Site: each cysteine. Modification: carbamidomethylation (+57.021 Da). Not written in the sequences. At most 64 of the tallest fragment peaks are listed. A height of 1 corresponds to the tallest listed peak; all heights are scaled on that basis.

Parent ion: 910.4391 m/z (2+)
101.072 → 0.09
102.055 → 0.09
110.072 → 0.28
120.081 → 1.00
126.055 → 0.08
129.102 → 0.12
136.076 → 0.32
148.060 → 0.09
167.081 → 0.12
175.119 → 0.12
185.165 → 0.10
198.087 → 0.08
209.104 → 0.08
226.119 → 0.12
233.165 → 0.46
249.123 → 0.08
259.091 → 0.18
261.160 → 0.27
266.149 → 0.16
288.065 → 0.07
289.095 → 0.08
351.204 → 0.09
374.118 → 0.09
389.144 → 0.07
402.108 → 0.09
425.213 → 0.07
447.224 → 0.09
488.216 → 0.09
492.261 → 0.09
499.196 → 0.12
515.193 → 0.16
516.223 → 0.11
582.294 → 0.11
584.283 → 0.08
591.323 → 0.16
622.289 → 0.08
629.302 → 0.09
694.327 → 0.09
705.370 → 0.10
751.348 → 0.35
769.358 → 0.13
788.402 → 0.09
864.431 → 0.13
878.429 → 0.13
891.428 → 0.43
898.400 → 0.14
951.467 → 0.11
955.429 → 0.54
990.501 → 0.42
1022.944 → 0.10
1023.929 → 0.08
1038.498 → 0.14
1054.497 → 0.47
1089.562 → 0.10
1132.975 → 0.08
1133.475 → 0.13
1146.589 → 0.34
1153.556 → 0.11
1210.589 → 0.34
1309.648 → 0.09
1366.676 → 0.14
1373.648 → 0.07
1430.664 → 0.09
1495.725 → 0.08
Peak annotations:
  175.119 y1
  622.289 y5
  769.358 y6
  898.400 y7
  955.429 y8
  1054.497 y9
  1153.556 y10
  1210.589 y11
  1373.648 y12
  1430.664 y13
  261.160 b2
  447.224 b4
  705.370 y6-CH4SO
  751.348 y6-H2O
  891.428 y8-CH4SO
  990.501 y9-CH4SO
  1089.562 y10-CH4SO
  1146.589 y11-CH4SO
  1309.648 y12-CH4SO
  1366.676 y13-CH4SO
  233.165 a2
  101.072 Q immonium
  102.055 E immonium
  120.081 F immonium
  136.076 Y immonium
First choice: FLEGYGVVGEFQTAM(ox)R
Chance of being right: 0.99
Lower-ranked matches: none close
PTMs: oxidation on M15; Mass error: +1.4 ppm; Intensity explained: 60%; Bond coverage: 11 of 15

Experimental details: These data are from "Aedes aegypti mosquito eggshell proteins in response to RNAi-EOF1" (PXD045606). The material is from Aedes aegypti aegypti. Conditions of this sample: material: eggshell from mature ovarian follicles; extract: 6 M guanidine hydrochloride extraction, gel band; time: 4 days after blood meal. Enzymatic digestion was performed using trypsin. The mass spectrometer used for acquisition was Q Exactive Plus.